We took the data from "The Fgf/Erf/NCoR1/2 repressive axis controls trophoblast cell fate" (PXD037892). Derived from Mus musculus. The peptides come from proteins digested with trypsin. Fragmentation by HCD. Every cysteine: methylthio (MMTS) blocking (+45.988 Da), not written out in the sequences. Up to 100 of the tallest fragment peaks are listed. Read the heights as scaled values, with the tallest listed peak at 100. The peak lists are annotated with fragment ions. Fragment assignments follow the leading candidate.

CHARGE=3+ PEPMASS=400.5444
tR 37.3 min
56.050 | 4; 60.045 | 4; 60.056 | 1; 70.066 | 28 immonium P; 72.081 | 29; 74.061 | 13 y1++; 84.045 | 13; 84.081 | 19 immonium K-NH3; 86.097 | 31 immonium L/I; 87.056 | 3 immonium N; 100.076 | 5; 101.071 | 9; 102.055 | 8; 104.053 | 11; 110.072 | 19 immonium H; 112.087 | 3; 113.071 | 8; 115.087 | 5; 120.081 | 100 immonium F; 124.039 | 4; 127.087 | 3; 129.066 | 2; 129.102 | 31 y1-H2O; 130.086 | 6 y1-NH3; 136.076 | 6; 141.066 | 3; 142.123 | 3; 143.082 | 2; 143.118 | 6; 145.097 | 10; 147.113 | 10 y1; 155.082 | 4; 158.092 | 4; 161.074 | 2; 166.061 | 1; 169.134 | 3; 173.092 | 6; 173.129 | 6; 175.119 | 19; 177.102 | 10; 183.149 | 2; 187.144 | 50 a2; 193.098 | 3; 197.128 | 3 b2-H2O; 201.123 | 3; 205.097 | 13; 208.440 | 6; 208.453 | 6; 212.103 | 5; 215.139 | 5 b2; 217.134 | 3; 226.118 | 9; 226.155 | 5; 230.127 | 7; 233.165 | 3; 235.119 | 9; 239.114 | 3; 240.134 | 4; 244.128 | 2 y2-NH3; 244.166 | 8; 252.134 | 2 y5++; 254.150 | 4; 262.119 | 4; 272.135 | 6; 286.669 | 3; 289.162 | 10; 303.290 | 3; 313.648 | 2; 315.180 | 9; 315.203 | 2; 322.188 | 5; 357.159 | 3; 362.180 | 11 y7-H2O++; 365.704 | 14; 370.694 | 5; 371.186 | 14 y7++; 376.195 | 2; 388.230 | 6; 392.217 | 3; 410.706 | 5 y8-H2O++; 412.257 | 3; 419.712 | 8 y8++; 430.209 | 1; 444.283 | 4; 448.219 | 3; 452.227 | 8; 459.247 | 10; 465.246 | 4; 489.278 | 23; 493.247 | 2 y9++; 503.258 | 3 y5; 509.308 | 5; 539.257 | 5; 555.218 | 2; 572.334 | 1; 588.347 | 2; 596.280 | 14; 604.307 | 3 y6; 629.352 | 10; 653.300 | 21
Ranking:
1. TIFPHTAGNNK | 0.99
Modifications: none; Elemental formula: C53H82N16O16; Theoretical neutral mass: 1198.6095 Da; Mass error: +1.6 ppm; Explained intensity: 43%; Backbone bonds with an ion: 6 of 10; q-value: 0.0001; Species: Mus musculus; Order not shown by the fragments: T1-I2, A7-N10